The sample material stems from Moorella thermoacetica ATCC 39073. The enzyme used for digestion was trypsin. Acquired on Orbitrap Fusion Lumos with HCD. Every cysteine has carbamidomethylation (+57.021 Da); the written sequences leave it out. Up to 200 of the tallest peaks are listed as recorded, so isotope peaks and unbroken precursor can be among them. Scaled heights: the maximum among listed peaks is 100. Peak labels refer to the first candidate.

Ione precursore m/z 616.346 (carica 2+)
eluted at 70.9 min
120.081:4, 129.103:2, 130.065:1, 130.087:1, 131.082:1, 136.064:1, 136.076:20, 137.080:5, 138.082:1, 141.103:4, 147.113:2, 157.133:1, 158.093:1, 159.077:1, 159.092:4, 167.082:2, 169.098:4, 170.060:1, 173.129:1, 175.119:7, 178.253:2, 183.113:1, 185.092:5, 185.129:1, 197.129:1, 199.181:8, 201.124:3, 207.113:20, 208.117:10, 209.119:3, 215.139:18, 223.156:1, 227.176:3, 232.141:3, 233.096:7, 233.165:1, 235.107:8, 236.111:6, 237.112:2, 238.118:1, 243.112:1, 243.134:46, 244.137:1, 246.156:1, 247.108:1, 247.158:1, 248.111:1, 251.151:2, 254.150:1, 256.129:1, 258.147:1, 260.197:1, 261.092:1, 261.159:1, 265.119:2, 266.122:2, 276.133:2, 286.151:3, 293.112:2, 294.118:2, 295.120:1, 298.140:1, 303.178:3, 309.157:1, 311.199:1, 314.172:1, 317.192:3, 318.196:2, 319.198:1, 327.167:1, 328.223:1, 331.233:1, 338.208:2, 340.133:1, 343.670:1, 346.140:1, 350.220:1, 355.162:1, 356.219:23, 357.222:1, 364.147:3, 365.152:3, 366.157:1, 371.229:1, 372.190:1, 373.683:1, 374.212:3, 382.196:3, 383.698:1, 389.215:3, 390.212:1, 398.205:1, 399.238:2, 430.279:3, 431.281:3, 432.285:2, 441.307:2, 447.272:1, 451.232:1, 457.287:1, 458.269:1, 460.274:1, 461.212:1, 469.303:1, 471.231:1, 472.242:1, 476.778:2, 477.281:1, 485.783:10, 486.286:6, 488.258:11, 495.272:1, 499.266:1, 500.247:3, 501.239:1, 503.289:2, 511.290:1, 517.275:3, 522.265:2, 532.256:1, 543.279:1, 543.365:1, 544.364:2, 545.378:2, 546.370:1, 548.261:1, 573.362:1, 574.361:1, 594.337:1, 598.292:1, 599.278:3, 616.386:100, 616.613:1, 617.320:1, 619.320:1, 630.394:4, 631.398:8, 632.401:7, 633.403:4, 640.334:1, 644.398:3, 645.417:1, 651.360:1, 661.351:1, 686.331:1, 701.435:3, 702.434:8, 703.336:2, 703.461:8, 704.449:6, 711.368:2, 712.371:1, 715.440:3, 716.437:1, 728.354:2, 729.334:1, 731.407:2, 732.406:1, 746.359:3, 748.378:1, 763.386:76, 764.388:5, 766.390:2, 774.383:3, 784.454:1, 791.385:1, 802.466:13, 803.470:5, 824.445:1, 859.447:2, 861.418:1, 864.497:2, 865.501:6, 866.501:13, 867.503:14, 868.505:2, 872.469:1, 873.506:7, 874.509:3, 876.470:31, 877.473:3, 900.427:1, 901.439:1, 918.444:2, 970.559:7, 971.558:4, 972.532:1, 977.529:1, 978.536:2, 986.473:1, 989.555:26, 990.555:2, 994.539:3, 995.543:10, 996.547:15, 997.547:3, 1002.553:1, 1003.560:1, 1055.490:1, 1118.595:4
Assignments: 763.386: y7 | 243.134: b2 | 876.470: y8 | 989.555: y9 | 356.219: b3 | 215.139: a2 | 488.258: y5 | 199.181: int. LI-CO | 175.119: y1 | 764.388: y7 13C | 120.081: immonium F | 1118.595: y10 | 303.178: y3 | 382.196: y7^2 | 227.176: int. LI | 374.212: y4 | 286.151: y3-NH3 | 232.141: y2 | 746.359: y7-NH3 | 877.473: y8 13C | 990.555: y9 13C | 441.307: a4 | 276.133: int. FQ | 503.289: int. ELIF | 338.208: b3-H2O | 859.447: y8-NH3 | 471.231: y5-NH3 | 233.165: int. IF-CO | 261.159: int. IF | 158.093: y1-NH3 | 469.303: b4 | 244.137: b2 13C | 972.532: y9-NH3 | 373.683: y7-NH3^2 | 461.212: int. FQNA | 357.222: b3 13C | 328.223: a3
Sequences that fit:
  LELIFQNAAGR	secure
Mods: none | Calculated mass: 1230.6721 Da | Cleavages seen: 9 of 10 | Measured neutral mass: 1230.677 Da | Order not fixed by the main ion series: F5-Q6